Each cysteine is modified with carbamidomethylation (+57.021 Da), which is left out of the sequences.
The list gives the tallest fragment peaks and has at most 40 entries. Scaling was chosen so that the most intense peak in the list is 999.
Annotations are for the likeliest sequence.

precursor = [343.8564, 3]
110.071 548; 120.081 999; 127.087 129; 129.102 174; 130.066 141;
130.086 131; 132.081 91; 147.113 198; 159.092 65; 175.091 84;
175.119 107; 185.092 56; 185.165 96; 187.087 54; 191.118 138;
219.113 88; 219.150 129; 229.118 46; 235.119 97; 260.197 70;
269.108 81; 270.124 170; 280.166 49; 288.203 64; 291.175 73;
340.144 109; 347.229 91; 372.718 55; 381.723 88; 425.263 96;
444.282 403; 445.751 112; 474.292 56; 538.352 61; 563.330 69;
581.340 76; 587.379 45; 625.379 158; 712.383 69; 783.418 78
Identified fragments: 147.11 (y1+), 260.20 (y2+), 347.23 (y3+), 444.28 (y4+), 581.34 (y5+), 291.18 (y5++), 712.38 (y6+), 783.42 (y7+), 129.10 (y1-H2O+), 130.09 (y1-NH3+), 563.33 (y5-H2O+), 219.15 (a2+), 185.09 (int. PS), 191.12 (int. FA-CO), 219.11 (int. FA), 235.12 (int. HP), 269.11 (int. MH), 340.14 (int. AMH), 110.07 (immonium H), 120.08 (immonium F)
Proposed sequence: VFAMHPSLK (confidence 99%)
Modifications: none
Share of listed intensity explained: 68%
Bond coverage: 7 of 8
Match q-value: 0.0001
Precursor neutral mass: 1028.547 Da

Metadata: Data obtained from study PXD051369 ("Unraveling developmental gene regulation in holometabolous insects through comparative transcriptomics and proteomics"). organism=Bombyx mori. Experimental condition: material: whole animal; time: egg, freshly laid (white); stage: egg. Peptides were produced with trypsin as the protease. Instrument and fragmentation method: Orbitrap Exploris 480, HCD.